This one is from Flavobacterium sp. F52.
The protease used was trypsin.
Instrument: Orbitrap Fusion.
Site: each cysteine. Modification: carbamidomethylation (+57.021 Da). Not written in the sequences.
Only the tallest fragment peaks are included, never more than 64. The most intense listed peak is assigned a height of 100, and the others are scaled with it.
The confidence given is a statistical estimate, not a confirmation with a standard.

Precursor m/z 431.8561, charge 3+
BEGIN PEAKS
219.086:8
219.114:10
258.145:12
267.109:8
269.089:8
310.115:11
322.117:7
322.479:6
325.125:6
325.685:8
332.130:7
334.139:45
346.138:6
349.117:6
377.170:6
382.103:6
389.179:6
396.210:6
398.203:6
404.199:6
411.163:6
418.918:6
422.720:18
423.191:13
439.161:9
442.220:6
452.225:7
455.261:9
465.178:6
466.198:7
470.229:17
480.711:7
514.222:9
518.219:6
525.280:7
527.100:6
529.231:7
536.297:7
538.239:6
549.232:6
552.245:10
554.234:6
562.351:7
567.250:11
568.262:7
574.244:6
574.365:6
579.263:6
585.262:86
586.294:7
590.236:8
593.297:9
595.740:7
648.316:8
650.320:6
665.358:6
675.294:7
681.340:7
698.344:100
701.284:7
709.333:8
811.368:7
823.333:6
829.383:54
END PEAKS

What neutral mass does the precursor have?
1292.546 Da. Working: subtract the proton mass 1.00728 from the m/z, then multiply by 3.

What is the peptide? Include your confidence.
* FADMMIDGHEK 99%

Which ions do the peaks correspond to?
219.114: b2, 258.145: y2-H2O, 267.109: int HE, 310.115: int DGH, 334.139: b3, 452.225: y4-H2O, 465.178: b4, 470.229: y4, 480.711: y8(2+), 529.231: y9-H2O(2+), 538.239: y9(2+), 567.250: y5-H2O, 585.262: y5, 698.344: y6, 811.368: y7-H2O, 829.383: y7

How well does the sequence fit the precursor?
The mass error is -5.0 ppm, as the calculated m/z is 431.8583.

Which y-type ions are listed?
y4, y5, y6, y7, y8 and y9.